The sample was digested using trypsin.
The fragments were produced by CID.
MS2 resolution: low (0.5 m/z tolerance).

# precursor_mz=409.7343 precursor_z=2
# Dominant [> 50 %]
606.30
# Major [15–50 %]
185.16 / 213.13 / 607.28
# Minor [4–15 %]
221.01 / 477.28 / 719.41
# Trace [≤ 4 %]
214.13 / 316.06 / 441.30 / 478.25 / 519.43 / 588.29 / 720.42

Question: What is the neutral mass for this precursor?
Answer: With 1.00728 as the proton mass, (m/z − 1.00728) × 2 = 817.454 Da.

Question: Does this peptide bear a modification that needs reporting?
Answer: Negative.

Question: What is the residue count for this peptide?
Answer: 8 amino acid residues.

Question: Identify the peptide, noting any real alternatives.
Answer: VIEVGSSK (confidence 0.99)

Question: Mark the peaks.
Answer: 185.16 is a2; 213.13 is b2; 441.30 is b4; 477.28 is y5; 478.25 is y5 isotope; 588.29 is y6-H2O; 606.30 is y6; 607.28 is y6 isotope; 719.41 is y7; 720.42 is y7 isotope

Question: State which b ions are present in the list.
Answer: b2 and b4.

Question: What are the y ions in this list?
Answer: y5, y6 and y7.